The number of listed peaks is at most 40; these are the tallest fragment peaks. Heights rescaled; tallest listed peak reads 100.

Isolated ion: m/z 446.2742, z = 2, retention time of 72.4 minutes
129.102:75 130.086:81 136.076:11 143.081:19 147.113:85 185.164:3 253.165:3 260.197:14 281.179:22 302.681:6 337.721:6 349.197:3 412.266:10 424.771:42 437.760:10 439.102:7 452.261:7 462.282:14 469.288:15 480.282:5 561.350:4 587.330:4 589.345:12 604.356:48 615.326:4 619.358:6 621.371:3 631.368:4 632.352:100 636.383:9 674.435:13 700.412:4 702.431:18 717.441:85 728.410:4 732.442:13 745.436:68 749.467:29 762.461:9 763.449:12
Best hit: (carb)-VLRGYLK (prob. 0.90)
Modified residues: carbamylation on the N-terminus; Elemental formula: C41H70N12O10; Share of listed intensity explained: 79%; Cleavages seen: 6 of 6; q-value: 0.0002; Protein's organism: Trichoplusia ni; Precursor neutral mass: 890.534 Da; Order not shown by the fragments: none
Annotated peaks:
129.102  y1-H2O
130.086  y1-NH3
136.076  Y immonium
143.081  b1
147.113  y1
260.197  y2
412.266  b3
437.760  precursor-NH3++
452.261  b4-NH3
469.288  b4
480.282  y4
604.356  a5
615.326  b5-NH3
619.358  y5-NH3
632.352  b5
636.383  y5
717.441  a6
728.410  b6-NH3
732.442  y6-NH3
745.436  b6
749.467  y6

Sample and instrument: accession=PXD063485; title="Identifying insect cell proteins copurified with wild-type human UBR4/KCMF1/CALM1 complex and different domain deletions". Organism(s): Trichoplusia ni. Recorded for this sample: strain: High Five cells; material: purified recombinant human UBR4/KCMF1/CALM1 complex with copurified insect proteins; extract: HisTrap affinity and size-exclusion purification. Digestion enzyme: trypsin. Data were collected with HCD fragmentation on Orbitrap Exploris 480.